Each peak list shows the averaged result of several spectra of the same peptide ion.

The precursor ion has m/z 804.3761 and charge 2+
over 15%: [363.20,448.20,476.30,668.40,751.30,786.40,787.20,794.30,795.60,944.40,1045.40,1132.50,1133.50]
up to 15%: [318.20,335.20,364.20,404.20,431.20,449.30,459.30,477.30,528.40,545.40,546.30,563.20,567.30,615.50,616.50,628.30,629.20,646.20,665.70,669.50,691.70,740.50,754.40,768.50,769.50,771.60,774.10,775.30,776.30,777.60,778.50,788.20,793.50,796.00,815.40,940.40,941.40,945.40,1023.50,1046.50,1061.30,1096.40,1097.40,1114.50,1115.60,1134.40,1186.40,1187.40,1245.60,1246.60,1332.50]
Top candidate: Q(pyro)NHISTEFTYQTR 99%
Modifications: cyclisation to pyroglutamate on Q1 | Calculated monoisotopic mass: 1606.7376 Da | Matched intensity: 58% | Bonds covered: 10 of 12
Assignments: [(404.20, "y3 +QTR"), (567.30, "y4 +Y"), (668.40, "y5 +T"), (815.40, "y6 +F"), (944.40, "y7 +E"), (1045.40, "y8 +T"), (1132.50, "y9 +S"), (1245.60, "y10 +I"), (691.70, "y11^2+ +H"), (363.20, "b3 +Q(pyro)NH"), (476.30, "b4 +I"), (563.20, "b5 +S"), (793.50, "b7 +TE"), (940.40, "b8 +F"), (1332.50, "b11 +TYQ"), (1114.50, "y9-H2O"), (459.30, "b4-NH3"), (546.30, "b5-NH3"), (646.20, "b6-H2O"), (775.30, "b7-H2O"), (1023.50, "b9-H2O"), (335.20, "a3"), (448.20, "a4"), (795.60, "p-H2O^2+"), (364.20, "b3 M+1"), (477.30, "b4 M+1"), (669.50, "y5 M+1"), (941.40, "b8 M+1"), (945.40, "y7 M+1"), (1046.50, "y8 M+1"), (1115.60, "y9-H2O M+1"), (1133.50, "y9 M+1"), (1246.60, "y10 M+1")]

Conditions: This sample is of Rattus norvegicus origin. Frag. method: CID. Expect fragment mass errors of up to 0.5 m/z.